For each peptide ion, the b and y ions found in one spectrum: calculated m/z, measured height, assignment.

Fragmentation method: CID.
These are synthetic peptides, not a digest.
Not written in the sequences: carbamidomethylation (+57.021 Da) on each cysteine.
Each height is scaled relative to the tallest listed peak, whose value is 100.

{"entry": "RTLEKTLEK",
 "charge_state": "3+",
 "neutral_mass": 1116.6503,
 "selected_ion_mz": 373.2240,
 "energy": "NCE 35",
 "MZ": [147.113, 186.124, 195.123, 245.647, 250.645, 258.156, 276.155, 309.695, 314.692, 365.216, 371.240, 389.239, 421.758, 430.758, 486.280, 490.287, 500.283, 618.382, 628.378, 729.425, 747.425, 842.509, 860.509],
 "height": [35, 1, 5, 15, 3, 24, 15, 18, 15, 56, 1, 36, 19, 13, 60, 68, 100, 11, 35, 4, 2, 1, 1],
 "assignment": ["y1", "b3++", "y3++", "y4++", "b4++", "b2", "y2", "y5++", "b5++", "b6++", "b3", "y3", "b7++", "y7++", "b8++", "y4", "b4", "y5", "b5", "b6", "y6", "b7", "y7"]}

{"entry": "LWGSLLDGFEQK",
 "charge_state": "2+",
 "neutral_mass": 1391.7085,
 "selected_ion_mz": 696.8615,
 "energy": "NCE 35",
 "MZ": [275.171, 300.171, 357.192, 362.169, 404.214, 444.224, 475.253, 518.769, 547.280, 551.282, 557.308, 608.304, 640.320, 670.392, 723.331, 785.419, 836.415, 842.441, 949.499, 989.509, 1036.531, 1093.552, 1118.552, 1246.610, 1279.632],
 "height": [2, 22, 3, 1, 4, 5, 1, 1, 1, 4, 13, 25, 26, 13, 37, 14, 52, 3, 15, 6, 13, 100, 7, 6, 1],
 "assignment": ["y2", "b2", "b3", "y6++", "y3", "b4", "y8++", "y9++", "y10++", "y4", "b5", "y5", "y11++", "b6", "y6", "b7", "y7", "b8", "y8", "b9", "y9", "y10", "b10", "b11", "y11"]}

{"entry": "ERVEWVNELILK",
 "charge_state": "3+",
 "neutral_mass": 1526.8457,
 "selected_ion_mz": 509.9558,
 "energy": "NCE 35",
 "MZ": [147.113, 187.144, 193.113, 257.635, 260.197, 286.151, 308.207, 350.674, 365.229, 373.281, 385.219, 400.208, 414.763, 457.230, 486.365, 514.262, 521.751, 572.324, 578.293, 615.408, 621.858, 634.835, 691.377, 699.909, 700.341, 729.451, 799.410, 828.519, 913.453, 1014.598, 1042.495, 1155.579, 1268.663],
 "height": [1, 1, 1, 1, 7, 2, 1, 7, 19, 8, 1, 48, 10, 8, 12, 3, 5, 1, 10, 13, 1, 10, 16, 1, 26, 100, 12, 5, 1, 1, 1, 1, 1],
 "assignment": ["y1", "y3++", "b3++", "b4++", "y2", "b2", "y5++", "b5++", "y6++", "y3", "b3", "b6++", "y7++", "b7++", "y4", "b4", "b8++", "y9++", "b9++", "y5", "y10++", "b10++", "b11++", "y11++", "b5", "y6", "b6", "y7", "b7", "y8", "b8", "b9", "b10"]}

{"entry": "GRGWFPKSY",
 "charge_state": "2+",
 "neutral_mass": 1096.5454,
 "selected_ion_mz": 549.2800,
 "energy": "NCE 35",
 "MZ": [182.081, 214.130, 229.119, 269.113, 271.151, 302.653, 321.168, 351.180, 397.208, 415.227, 457.231, 458.743, 494.261, 520.769, 604.299, 641.329, 701.352, 827.409, 829.447, 884.430, 916.479],
 "height": [4, 1, 1, 16, 1, 1, 1, 19, 3, 12, 8, 73, 32, 1, 100, 3, 5, 1, 48, 2, 1],
 "assignment": ["y1", "b2", "b4++", "y2", "b3", "b5++", "y5++", "b6++", "y3", "b7++", "b4", "b8++", "y4", "y8++", "b5", "y5", "b6", "y6", "b7", "y7", "b8"]}